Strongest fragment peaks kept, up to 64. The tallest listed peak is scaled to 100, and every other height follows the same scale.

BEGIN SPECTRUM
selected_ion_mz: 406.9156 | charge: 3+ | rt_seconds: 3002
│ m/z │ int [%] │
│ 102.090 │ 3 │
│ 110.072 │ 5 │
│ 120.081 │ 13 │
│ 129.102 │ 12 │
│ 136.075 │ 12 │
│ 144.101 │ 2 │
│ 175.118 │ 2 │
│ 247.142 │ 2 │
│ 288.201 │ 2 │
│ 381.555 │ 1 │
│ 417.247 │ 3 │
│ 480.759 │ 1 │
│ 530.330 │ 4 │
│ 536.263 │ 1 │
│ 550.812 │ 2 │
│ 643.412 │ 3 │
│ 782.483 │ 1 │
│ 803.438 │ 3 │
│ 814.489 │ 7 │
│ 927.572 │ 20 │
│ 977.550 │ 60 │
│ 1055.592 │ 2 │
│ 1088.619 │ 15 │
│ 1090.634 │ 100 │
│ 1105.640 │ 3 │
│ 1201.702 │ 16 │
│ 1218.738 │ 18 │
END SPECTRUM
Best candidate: KYQRILERL
Confidence: confident
Elemental formula: C55H95N17O14; Monoisotopic mass: 1217.7244 Da; Intensity explained: 46%; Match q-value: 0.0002; Source protein: Dynamin-like GTPase OPA1, mitochondrial (OPA1, O60313); Residues: 228-236; Protein's organism: Homo sapiens; Order not fixed by the main ion series: Q3-R4, R8-L9
Fragment ions: {"y2": 288.201, "y3": 417.247, "y4": 530.330, "y5": 643.412, "y7": 927.572, "y8": 1090.634, "y6-NH3": 782.483, "imm Y": 136.075}

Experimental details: Species of origin: Homo sapiens. No protease digestion was performed before the peptides were measured. Spectrometer: orbitrap.